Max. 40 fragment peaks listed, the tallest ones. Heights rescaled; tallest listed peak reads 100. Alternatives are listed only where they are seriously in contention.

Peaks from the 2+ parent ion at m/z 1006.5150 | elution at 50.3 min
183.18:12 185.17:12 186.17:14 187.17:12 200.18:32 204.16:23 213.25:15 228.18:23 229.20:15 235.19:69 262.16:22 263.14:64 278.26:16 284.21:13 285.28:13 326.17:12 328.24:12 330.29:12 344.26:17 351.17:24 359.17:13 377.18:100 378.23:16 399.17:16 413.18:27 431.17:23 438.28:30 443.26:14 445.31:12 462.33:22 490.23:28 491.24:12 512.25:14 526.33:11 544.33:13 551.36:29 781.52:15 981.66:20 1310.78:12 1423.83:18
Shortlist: {"DFNIVLDDVSITELSFGK": "99%"}
PTMs: none
Theoretical neutral mass: 2011.0150 Da
Explained intensity: 58%
Bond coverage: 11 of 17
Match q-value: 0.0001
Protein: Prohibitin-2 (551944, A0A7M7RB08)
Taxon: Apis mellifera
Order not shown by the fragments: D1-F2, D7-V9, S10-I11, T12-E13, G17-K18
Fragment annotation:
y2-H2O	186.17
y2	204.16
a2	235.19
b2	263.14
y3	351.17
b3-H2O	359.17
b3	377.18
b3+i	378.23
y4	438.28
a4	462.33
b4	490.23
b4+i	491.24
y5	551.36
y7	781.52
y9	981.66
y12	1310.78
y13	1423.83

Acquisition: Organism of origin: Apis mellifera. The sample: material: hemocytes; extract: cell-surface tryptic shaving peptides. The digest was prepared with trypsin. Precursors were fragmented using HCD; instrument: Orbitrap Exploris 240. Low-resolution MS/MS; allow 0.5 m/z on fragment masses.